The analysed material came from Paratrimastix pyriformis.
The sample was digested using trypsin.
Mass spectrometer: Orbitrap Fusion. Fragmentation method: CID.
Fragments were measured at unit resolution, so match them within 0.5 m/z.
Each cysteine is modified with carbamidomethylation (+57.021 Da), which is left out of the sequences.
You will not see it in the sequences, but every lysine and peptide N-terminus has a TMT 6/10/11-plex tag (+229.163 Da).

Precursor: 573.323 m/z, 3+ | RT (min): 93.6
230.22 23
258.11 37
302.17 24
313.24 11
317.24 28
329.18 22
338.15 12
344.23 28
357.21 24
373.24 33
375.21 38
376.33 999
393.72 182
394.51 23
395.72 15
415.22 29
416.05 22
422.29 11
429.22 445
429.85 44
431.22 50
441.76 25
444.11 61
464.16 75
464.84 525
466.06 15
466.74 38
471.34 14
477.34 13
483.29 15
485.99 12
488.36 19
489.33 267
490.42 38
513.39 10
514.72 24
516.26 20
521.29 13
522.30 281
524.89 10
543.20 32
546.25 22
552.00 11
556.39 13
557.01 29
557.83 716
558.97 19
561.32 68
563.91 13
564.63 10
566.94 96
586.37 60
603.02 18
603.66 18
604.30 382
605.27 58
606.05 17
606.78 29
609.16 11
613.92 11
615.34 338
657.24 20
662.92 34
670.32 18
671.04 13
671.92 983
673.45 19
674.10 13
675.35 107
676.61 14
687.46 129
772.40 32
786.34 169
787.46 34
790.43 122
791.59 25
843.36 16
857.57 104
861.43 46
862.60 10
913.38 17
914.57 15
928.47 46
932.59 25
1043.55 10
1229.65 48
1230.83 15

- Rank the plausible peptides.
  SPCIVAADADLK 99%

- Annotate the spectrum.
  317.24 -> b1, 376.33 -> y1, 393.72 -> b5++, 429.22 -> b6++, 431.22 -> y6++, 464.84 -> b7++, 466.74 -> y7++, 489.33 -> y2, 490.42 -> y2 M+1, 516.26 -> y8++, 522.30 -> b8++, 546.25 -> a3, 557.83 -> b9++, 586.37 -> y3-H2O, 604.30 -> y3, 605.27 -> y3 M+1, 615.34 -> b10++, 662.92 -> b11-H2O++, 671.92 -> b11++, 675.35 -> y4, 687.46 -> b4, 772.40 -> y5-H2O, 786.34 -> b5, 787.46 -> b5 M+1, 790.43 -> y5, 791.59 -> y5 M+1, 857.57 -> b6, 861.43 -> y6, 862.60 -> y6 M+1, 928.47 -> b7, 932.59 -> y7, 1229.65 -> b10, 1230.83 -> b10 M+1